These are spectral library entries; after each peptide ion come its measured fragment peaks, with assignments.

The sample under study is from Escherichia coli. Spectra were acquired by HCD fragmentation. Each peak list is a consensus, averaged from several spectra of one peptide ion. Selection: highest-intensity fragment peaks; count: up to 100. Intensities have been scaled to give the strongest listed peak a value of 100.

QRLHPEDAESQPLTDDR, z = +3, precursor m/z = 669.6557
147.113	14	?
175.119	27	y1
180.102	4	?
181.061	5	?
183.149	4	PL-28 internal
199.108	4	PE-28 internal
203.122	8	?
204.135	5	?
210.026	6	?
211.145	4	PL internal
215.140	10	LT internal
216.098	5	SQ internal
218.150	6	?
227.103	7	PE internal
241.119	7	?
246.181	4	?
255.115	8	?
262.086	6	?
273.135	7	?
288.204	8	?
290.146	26	y2
301.130	10	?
342.130	12	PED internal
354.156	7	?
358.683	14	y6^2
362.164	17	?
367.209	5	?
372.167	9	?
381.206	7	b6^2
396.676	4	?
398.252	4	b3
409.247	7	?
413.167	6	PEDA internal
428.183	9	?
438.720	22	b7^2
442.180	8	?
458.711	9	?
461.236	12	?
474.240	13	b8^2
506.221	14	y4
507.316	9	a4
508.181	10	?
509.228	11	?
518.288	6	b4-17
524.762	5	?
525.265	5	?
530.253	4	b9-17^2
535.311	66	b4
538.762	18	b9^2
542.208	6	PEDAE internal
562.285	20	?
567.290	5	?
573.271	12	b10-18^2
581.783	5	?
582.280	12	b10^2
590.788	7	?
619.306	11	y5
620.301	5	y5 13C
637.299	17	b11-18^2
646.307	12	b11^2
661.816	5	?
663.994	6	?
664.319	6	?
675.369	8	?
686.304	5	?
695.766	10	?
716.359	100	y6
723.322	8	?
736.829	7	y13^2
746.407	7	?
792.349	8	?
800.854	4	?
817.433	5	?
819.364	8	?
827.389	9	y7-17
844.417	7	y7
852.364	4	?
858.872	8	?
859.387	4	?
864.387	20	?
870.396	10	?
876.429	11	b7
883.349	10	?
886.438	4	?
914.434	5	?
916.417	19	?
931.453	22	y8
947.473	5	b8
1002.943	5	?
1007.456	4	?
1049.507	6	?
1060.491	8	y9
1076.498	11	?
1077.502	13	?
1131.529	7	y10
1145.536	6	b10-18
1163.539	4	b10
1191.475	6	?
1246.558	9	y11
1291.608	8	b11
Probability correct: 0.99

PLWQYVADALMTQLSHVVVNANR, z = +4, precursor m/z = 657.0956
183.150	29	a2
197.130	20	?
201.123	12	?
211.145	25	b2
212.103	19	?
213.087	18	?
215.139	72	?
217.136	21	?
226.118	10	?
227.102	28	?
229.118	9	?
229.155	97	?
230.114	77	?
242.149	14	?
244.129	63	?
245.111	65	?
258.108	11	ADA internal
263.139	95	?
265.121	15	?
284.125	10	?
308.198	13	?
326.168	14	?
326.207	16	?
337.223	16	?
339.203	10	?
341.182	23	?
342.180	24	?
343.194	12	TQL internal
344.183	30	?
360.193	100	y3
361.150	9	MTQ internal
365.220	19	?
372.228	14	?
383.228	12	?
389.180	9	?
394.209	15	?
397.215	14	b3
407.266	9	?
430.187	15	?
434.243	11	?
443.267	69	?
454.755	12	y8^2
455.265	30	?
472.291	10	?
474.738	17	?
491.218	18	?
498.272	10	y9^2
525.282	37	b4
542.329	14	?
554.813	11	y10^2
555.320	16	?
569.306	13	?
573.310	29	y5
583.324	94	?
585.321	15	?
609.335	13	?
610.335	22	y11-17^2
618.842	10	y11^2
629.324	10	?
638.351	18	?
660.349	12	y12-18^2
669.370	53	y12^2
670.363	17	?
672.380	45	y6
682.386	11	?
688.347	51	b5
702.427	11	?
718.371	12	?
725.876	12	y13-18^2
726.374	20	y13-17^2
734.888	65	y13^2
759.445	18	?
767.436	12	?
771.452	23	y7
787.420	23	b6
791.437	22	y14^2
797.402	9	?
809.422	24	?
827.429	26	?
830.490	19	?
831.466	16	?
834.469	10	?
843.946	9	?
852.479	10	?
857.421	10	?
858.437	9	b7
884.464	12	y16^2
908.500	45	y8
919.979	9	y17^2
926.496	22	?
948.477	26	?
961.517	11	?
973.480	30	b8
995.534	44	y9
1009.537	18	?
1036.546	12	?
1044.515	29	b9
1073.536	31	?
1108.617	18	y10
1109.604	13	y10 13C
Probability correct: 0.99

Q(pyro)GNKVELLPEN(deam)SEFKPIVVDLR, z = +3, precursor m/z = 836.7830
173.130	8	?
175.120	19	y1
183.150	27	?
186.125	7	?
187.108	8	?
197.130	7	?
200.140	13	?
201.124	11	?
203.104	8	?
212.104	15	?
213.088	11	?
213.124	17	?
215.140	35	?
216.068	8	?
217.081	7	?
217.137	10	?
226.119	20	?
227.103	9	?
227.176	7	?
228.134	9	?
229.155	55	?
229.194	7	?
230.115	24	?
242.150	8	?
244.131	44	?
245.077	8	?
251.151	11	?
261.125	13	?
263.139	10	?
276.171	11	?
279.133	8	?
280.167	15	?
284.125	11	?
285.121	13	?
288.204	100	y2
308.199	8	?
310.213	11	PIV internal
314.173	7	VVD internal
323.172	7	?
325.188	15	?
326.208	17	?
337.224	11	?
341.146	13	?
358.163	7	?
360.193	65	?
365.220	10	?
383.233	50	?
384.230	9	?
394.172	9	b4-17
428.216	11	?
437.206	7	?
440.250	12	?
457.229	12	?
478.305	18	?
482.267	7	?
492.256	13	b5-18
496.284	7	?
510.270	23	b5
552.280	8	?
570.315	10	?
601.369	10	y5
623.415	9	?
627.344	23	?
638.353	11	?
639.313	11	b6
700.436	17	?
709.388	7	y12^2
723.378	11	?
752.395	19	b7
790.435	10	?
811.509	81	y7
813.526	25	?
821.943	19	?
822.448	53	y14^2
832.378	9	?
852.486	12	?
865.489	27	b8
866.480	18	b8 13C
878.460	7	?
878.990	15	y15^2
879.481	12	y15^2 13C
889.478	9	?
912.599	25	?
916.774	17	?
935.531	8	y16^2
1000.057	14	y17^2
1015.772	9	?
1049.581	9	y18^2
1086.662	14	y9
1087.681	8	y9 13C
1103.535	9	?
1111.084	14	b20^2
1111.563	11	?
1279.770	18	?
1302.688	8	?
1356.702	11	?
1445.728	10	?
1643.895	8	y14
1644.830	8	?
1697.815	7	b15
Probability correct: 0.99

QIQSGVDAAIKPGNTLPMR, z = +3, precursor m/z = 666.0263
147.077	7	?
147.113	11	?
157.134	5	?
159.092	5	?
169.134	17	?
173.129	4	?
175.120	12	y1
183.150	6	?
185.165	12	?
186.124	5	?
187.072	4	?
187.109	4	?
196.145	10	?
197.129	36	?
199.072	4	?
201.124	8	?
204.135	6	?
211.145	7	?
212.104	5	?
213.087	4	?
213.161	7	?
214.156	24	a2
215.140	31	?
217.118	6	?
224.140	6	b2-18
225.124	9	b2-17
226.120	17	SGV-18 internal
226.156	4	?
229.119	7	?
230.115	10	?
235.119	4	?
242.151	8	b2
242.187	5	?
243.135	28	?
244.131	35	SGV internal
244.166	13	?
258.109	10	DAA internal
260.198	8	?
314.172	11	?
325.190	6	?
327.168	4	?
338.209	12	?
339.203	5	?
341.182	5	?
352.199	5	b3-18
353.183	12	b3-17
356.220	9	?
363.178	4	?
369.216	15	?
388.188	4	?
400.257	6	?
403.213	8	y3
406.199	11	?
414.199	4	?
423.262	6	?
443.236	9	y8^2
479.225	7	?
488.288	7	?
495.221	5	?
501.231	5	?
507.283	10	y9^2
584.307	8	?
599.350	7	y11^2
612.264	4	?
616.307	21	?
634.862	10	y12^2
647.373	8	?
648.339	12	?
660.024	7	prec-18^3
692.377	10	y13^2
710.353	6	b7-18
733.389	9	?
741.891	7	?
745.373	11	?
746.377	15	?
770.421	9	y15^2
781.385	6	b8-18
788.406	8	y7
813.938	16	y16^2
830.425	8	?
838.508	8	?
852.422	14	b9-18
868.946	7	?
869.451	15	y17-17^2
877.939	18	?
885.464	100	y8
893.409	7	?
933.465	12	?
944.471	11	?
965.508	8	b10-18
1006.493	14	?
1013.558	23	y9
1081.533	12	?
1118.574	9	?
1126.642	9	y10
1197.679	6	y11
Probability correct: 0.99

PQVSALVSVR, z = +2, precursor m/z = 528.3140
84.045	6	immonium Q-17
86.097	37	immonium L/I
101.071	9	immonium Q
102.055	6	?
110.072	11	?
115.087	34	?
116.071	2	?
120.081	11	?
127.087	3	?
129.066	6	?
129.102	11	?
130.086	5	?
136.076	9	?
147.113	8	?
155.081	4	?
157.061	3	?
157.133	26	AL-28 internal
158.092	5	y1-17
159.077	5	SA internal
159.113	2	?
169.097	5	?
175.119	28	y1
182.129	3	?
183.113	8	?
183.149	6	?
185.128	7	AL internal
185.165	9	LV-28 internal
186.124	10	?
198.124	28	a2
200.139	9	QV-28 internal
209.092	2	b2-17
210.124	2	?
211.108	2	?
211.144	6	?
213.160	7	LV internal
215.139	3	?
226.118	100	b2
228.134	6	QV internal
240.134	5	VSA-18 internal
257.161	3	y2-17
258.145	4	VSA internal
272.160	5	SAL internal
274.187	3	y2
280.165	2	?
297.156	3	?
297.192	1	a3
298.140	3	?
301.785	7	?
325.187	13	b3
344.193	5	y3-17
351.166	2	?
361.219	9	y3
369.177	5	?
412.219	2	b4
443.261	2	y4-17
460.288	11	y4
470.782	4	y9-18^2
519.801	3	prec-17^2
573.372	12	y5
644.409	14	y6
731.440	58	y7
812.499	2	y8-18
830.508	57	y8
941.542	10	y9-17
958.567	17	y9
Probability correct: 0.99

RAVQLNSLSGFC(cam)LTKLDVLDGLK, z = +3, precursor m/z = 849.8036
175.120	10	?
185.166	10	?
187.144	6	?
213.088	17	?
213.160	6	?
214.120	8	?
215.139	7	?
226.119	9	?
230.150	6	?
244.094	7	?
258.145	8	LSG internal
261.127	7	?
276.156	11	?
283.144	31	?
284.124	14	?
288.203	6	?
311.140	6	?
317.219	21	y3
341.146	10	?
343.162	10	?
361.198	9	?
367.162	11	?
385.173	10	?
385.220	6	b7^2
391.183	6	?
430.245	9	?
432.247	7	y4
455.275	6	b4
456.244	8	?
474.201	6	?
480.246	8	?
498.256	7	?
501.754	18	?
555.318	9	?
556.778	13	?
561.317	11	?
568.359	6	b5
573.261	10	?
593.274	8	?
611.344	6	?
644.409	8	?
682.395	10	b6
686.360	13	?
687.888	6	y12^2
694.374	10	?
694.875	19	?
706.365	9	?
711.883	8	?
735.370	6	?
751.424	6	b7-18
759.425	13	y7
769.432	13	b7
772.395	6	?
777.396	31	?
785.429	11	?
843.801	7	prec-18^3
844.134	14	prec-17^3
854.518	6	a8
872.510	22	y8
882.517	15	b8
885.481	11	?
890.486	22	?
894.994	6	b16^2
905.448	9	?
952.507	14	b17^2
969.550	11	b9
1000.609	12	y9
1002.503	100	?
1004.561	12	?
1026.572	20	b10
1041.567	9	?
1076.584	10	?
1082.625	20	?
1088.550	7	?
1101.654	19	y10
1104.642	9	?
1105.627	9	?
1106.572	6	?
1113.544	13	?
1116.097	10	b20^2
1130.562	22	?
1145.633	7	a11
1156.599	12	?
1162.614	17	?
1173.639	16	b11
1214.747	9	y11
1229.632	6	?
1269.676	8	?
1286.651	9	?
1290.683	6	?
1291.685	8	?
1333.670	9	b12
1343.672	20	?
1374.767	8	y12
1387.740	13	?
1388.739	26	?
1418.759	6	a13
1422.763	6	?
1446.755	7	b13
1547.799	8	b14
Probability correct: 0.99